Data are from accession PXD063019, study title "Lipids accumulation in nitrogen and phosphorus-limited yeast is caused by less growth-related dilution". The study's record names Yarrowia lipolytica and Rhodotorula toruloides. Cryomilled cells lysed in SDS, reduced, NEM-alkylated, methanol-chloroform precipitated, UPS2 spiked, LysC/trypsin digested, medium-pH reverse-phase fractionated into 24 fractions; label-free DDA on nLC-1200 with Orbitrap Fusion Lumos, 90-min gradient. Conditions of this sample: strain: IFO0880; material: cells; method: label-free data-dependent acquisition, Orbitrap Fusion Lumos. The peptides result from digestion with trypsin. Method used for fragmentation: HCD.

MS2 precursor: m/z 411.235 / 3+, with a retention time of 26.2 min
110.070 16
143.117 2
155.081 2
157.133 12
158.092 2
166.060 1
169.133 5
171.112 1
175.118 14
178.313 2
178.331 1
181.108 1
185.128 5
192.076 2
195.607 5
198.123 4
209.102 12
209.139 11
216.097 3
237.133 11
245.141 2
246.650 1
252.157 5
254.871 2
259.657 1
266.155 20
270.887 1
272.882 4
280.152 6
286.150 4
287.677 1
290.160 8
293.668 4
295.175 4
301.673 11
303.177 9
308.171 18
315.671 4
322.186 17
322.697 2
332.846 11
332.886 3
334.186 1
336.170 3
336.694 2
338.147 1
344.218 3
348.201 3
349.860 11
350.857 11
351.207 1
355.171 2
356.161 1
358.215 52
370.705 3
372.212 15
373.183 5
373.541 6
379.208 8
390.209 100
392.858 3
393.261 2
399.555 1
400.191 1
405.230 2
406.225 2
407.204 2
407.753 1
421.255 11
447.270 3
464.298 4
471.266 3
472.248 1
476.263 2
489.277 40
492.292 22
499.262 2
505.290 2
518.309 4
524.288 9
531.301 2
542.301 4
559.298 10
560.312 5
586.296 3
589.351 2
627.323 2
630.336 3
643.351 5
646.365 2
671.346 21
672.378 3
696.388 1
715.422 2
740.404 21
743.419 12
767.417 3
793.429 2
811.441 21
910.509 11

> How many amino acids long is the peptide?
12 amino acid residues.

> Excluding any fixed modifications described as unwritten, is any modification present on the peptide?
The answer is yes: dehydration on T7.

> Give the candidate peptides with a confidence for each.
{"LAHVAPT[Dehydrated]AVSQR": 0.90}

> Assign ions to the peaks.
y1+ 175.12
y2+ 303.18
y3+ 390.21
y3++ 195.61
y4+ 489.28
y4++ 245.14
y5+ 560.31
y6+ 643.35
y7+ 740.40
y7++ 370.71
y8+ 811.44
y8++ 406.23
y9+ 910.51
y10++ 524.29
y10+++ 349.86
y11+++ 373.54
b2+ 185.13
b3+ 322.19
b4+ 421.26
b5+ 492.29
b5++ 246.65
b6+ 589.35
b6++ 295.18
b7+ 672.38
b7++ 336.69
b8+ 743.42
b8++ 372.21
y1-NH3+ 158.09
y2-NH3+ 286.15
y3-NH3+ 373.18
y4-H2O+ 471.27
y4-NH3+ 472.25
y5-H2O+ 542.30
y8-H2O+ 793.43
a2+ 157.13
a4+ 393.26
a5+ 464.30
a8+ 715.42
parent-H2O+++ 405.23
internal VA-CO 143.12
internal T[Dehydrated]A 155.08
internal VA 171.11
internal AH-CO 181.11
internal AH 209.10
internal HV-CO 209.14
internal SQ 216.10
internal HV 237.13
internal AHV 308.17
internal AHVA 379.21
imm(H) 110.07